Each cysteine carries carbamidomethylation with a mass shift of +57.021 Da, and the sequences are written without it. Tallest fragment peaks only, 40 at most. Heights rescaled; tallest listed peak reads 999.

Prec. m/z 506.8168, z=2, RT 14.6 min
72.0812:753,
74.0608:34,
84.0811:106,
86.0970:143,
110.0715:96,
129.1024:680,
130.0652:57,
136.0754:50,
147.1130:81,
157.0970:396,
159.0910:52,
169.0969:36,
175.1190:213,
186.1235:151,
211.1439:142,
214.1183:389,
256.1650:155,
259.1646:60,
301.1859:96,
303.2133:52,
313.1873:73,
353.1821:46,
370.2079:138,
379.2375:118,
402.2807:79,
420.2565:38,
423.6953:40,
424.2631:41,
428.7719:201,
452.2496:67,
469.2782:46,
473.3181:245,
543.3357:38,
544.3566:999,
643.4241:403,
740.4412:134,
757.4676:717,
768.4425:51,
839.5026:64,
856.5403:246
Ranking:
* GVVNVAAVKR, probability 99%
Modified residues: none | Molecular formula: C44H81N15O12 | Monoisotopic mass: 1011.6189 Da | Error: +0.1 ppm | Share of listed intensity explained: 86% | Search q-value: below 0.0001 | Protein: Vacuolar protein sorting/targeting protein 10 (SMACR_04327, A0A8S9A505) | Precursor neutral mass: 1011.619 Da
Marked peaks:
72.0812:753 <imm(V)>,
74.0608:34 <unassigned>,
84.0811:106 <imm(K-NH3)>,
86.0970:143 <unassigned>,
110.0715:96 <unassigned>,
129.1024:680 <a2>,
130.0652:57 <unassigned>,
136.0754:50 <unassigned>,
147.1130:81 <unassigned>,
157.0970:396 <b2>,
159.0910:52 <unassigned>,
169.0969:36 <unassigned>,
175.1190:213 <y1>,
186.1235:151 <int(VN-CO)>,
211.1439:142 <unassigned>,
214.1183:389 <int(VN)>,
256.1650:155 <b3>,
259.1646:60 <unassigned>,
301.1859:96 <unassigned>,
303.2133:52 <y2>,
313.1873:73 <int(VVN)>,
353.1821:46 <b4-NH3>,
370.2079:138 <b4>,
379.2375:118 <y7^2+>,
402.2807:79 <y3>,
420.2565:38 <y8-NH3^2+>,
423.6953:40 <unassigned>,
424.2631:41 <unassigned>,
428.7719:201 <y8^2+>,
452.2496:67 <b5-NH3>,
469.2782:46 <b5>,
473.3181:245 <y4>,
543.3357:38 <unassigned>,
544.3566:999 <y5>,
643.4241:403 <y6>,
740.4412:134 <y7-NH3>,
757.4676:717 <y7>,
768.4425:51 <unassigned>,
839.5026:64 <y8-NH3>,
856.5403:246 <y8>

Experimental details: The biological source of the sample is Sordaria macrospora. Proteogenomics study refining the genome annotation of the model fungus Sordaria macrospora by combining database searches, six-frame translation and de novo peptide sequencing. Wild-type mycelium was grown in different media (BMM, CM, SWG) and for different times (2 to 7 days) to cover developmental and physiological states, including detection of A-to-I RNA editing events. Experimental condition: strain: R19027 (wild type); genotype: wild type; genome: PRJNA391581; material: mycelium; time: 7 days; medium: BMM liquid medium; method: trypsin digestion, pH 8. The digesting enzyme was trypsin.